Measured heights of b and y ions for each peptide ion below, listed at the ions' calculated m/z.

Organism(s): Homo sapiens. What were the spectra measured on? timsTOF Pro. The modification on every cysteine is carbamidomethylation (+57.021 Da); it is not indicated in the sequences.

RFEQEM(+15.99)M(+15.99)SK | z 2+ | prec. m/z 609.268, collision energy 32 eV
m/z 234.1448: 999 (y2)
m/z 381.1802: 494 (y3)
m/z 561.2780: 580 (b4)
m/z 690.3206: 537 (b5)
m/z 785.3168: 483 (y6)
m/z 837.3560: 301 (b6)

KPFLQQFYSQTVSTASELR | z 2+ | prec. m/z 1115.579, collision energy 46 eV
m/z 417.2456: 402 (y3)
m/z 486.3075: 402 (b4)
m/z 614.3661: 985 (b5)
m/z 742.4246: 721 (b6)
m/z 763.3945: 527 (y7)
m/z 889.4930: 486 (b7)
m/z 963.5106: 708 (y9)
m/z 1052.5564: 749 (b8)
m/z 1091.5691: 999 (y10)

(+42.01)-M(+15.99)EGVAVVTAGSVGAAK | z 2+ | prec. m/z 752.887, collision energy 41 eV
m/z 190.0532: 293 (b1)
m/z 218.1499: 284 (y2)
m/z 289.1870: 240 (y3)
m/z 319.0958: 297 (b2)
m/z 346.2085: 225 (y4)
m/z 376.1173: 999 (b3)
m/z 445.2769: 347 (y5)
m/z 475.1857: 793 (b4)
m/z 532.3090: 197 (y6)
m/z 546.2228: 799 (b5)
m/z 589.3304: 359 (y7)
m/z 645.2913: 169 (b6)
m/z 660.3675: 321 (y8)
m/z 744.3597: 69 (b7)
m/z 761.4152: 309 (y9)
m/z 860.4836: 752 (y10)
m/z 959.5520: 584 (y11)
m/z 1030.5891: 312 (y12)
m/z 1129.6576: 144 (y13)
m/z 1186.6790: 41 (y14)
m/z 1315.7216: 109 (y15)

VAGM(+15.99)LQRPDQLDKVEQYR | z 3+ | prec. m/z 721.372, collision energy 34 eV
m/z 228.1343: 660 (b3)
m/z 338.1823: 454 (y2)
m/z 375.1697: 446 (b4)
m/z 386.7104: 776 (b7++)
m/z 411.7271: 958 (y6++)
m/z 466.2408: 330 (y3)
m/z 469.2405: 941 (y7++)
m/z 488.2537: 330 (b5)
m/z 492.7502: 545 (b9++)
m/z 525.7825: 603 (y8++)
m/z 556.7795: 949 (b10++)
m/z 589.8118: 702 (y9++)
m/z 595.2834: 438 (y4)
m/z 670.8350: 503 (b12++)
m/z 694.3519: 883 (y5)
m/z 695.8517: 520 (y11++)
m/z 734.8824: 388 (b13++)
m/z 772.4134: 256 (b7)
m/z 773.9023: 462 (y12++)
m/z 784.4167: 438 (b14++)
m/z 822.4468: 91 (y6)
m/z 837.9315: 627 (y13++)
m/z 848.9380: 503 (b15++)
m/z 894.4736: 660 (y14++)
m/z 912.9673: 487 (b16++)
m/z 937.4738: 396 (y7)
m/z 984.4931: 83 (b9)
m/z 996.5020: 999 (y16++)
m/z 1032.0205: 751 (y17++)
m/z 1050.5579: 759 (y8)
m/z 1178.6165: 339 (y9)

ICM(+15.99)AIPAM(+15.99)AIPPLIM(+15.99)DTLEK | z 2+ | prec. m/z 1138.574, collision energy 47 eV
m/z 421.1574: 300 (b3)
m/z 492.1945: 999 (b4)
m/z 605.2786: 320 (b5)
m/z 920.4039: 144 (b8)
m/z 978.5176: 248 (y8)
m/z 1104.5250: 366 (b10)
m/z 1172.6232: 464 (y10)
m/z 1356.7443: 346 (y12)
m/z 1671.8696: 85 (y15)

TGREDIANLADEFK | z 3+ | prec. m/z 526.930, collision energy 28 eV
m/z 294.1812: 833 (y2)
m/z 538.2507: 180 (y4)
m/z 559.2471: 999 (b5)
m/z 672.3311: 180 (b6)
m/z 722.3719: 194 (y6)
m/z 743.3682: 999 (b7)
m/z 907.4520: 819 (y8)
m/z 1041.5323: 333 (b10)

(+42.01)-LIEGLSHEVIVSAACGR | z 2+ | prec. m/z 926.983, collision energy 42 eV
m/z 269.1860: 728 (b2)
m/z 392.1711: 219 (y3)
m/z 398.2286: 666 (b3)
m/z 455.2500: 780 (b4)
m/z 463.2082: 437 (y4)
m/z 534.2453: 385 (y5)
m/z 568.3341: 104 (b5)
m/z 621.2773: 583 (y6)
m/z 655.3661: 312 (b6)
m/z 720.3458: 833 (y7)
m/z 792.4250: 427 (b7)
m/z 833.4298: 395 (y8)
m/z 921.4677: 718 (b8)
m/z 932.4982: 104 (y9)
m/z 1020.5360: 593 (b9)
m/z 1061.5408: 780 (y10)
m/z 1198.5997: 343 (y11)
m/z 1232.6885: 416 (b11)
m/z 1285.6317: 999 (y12)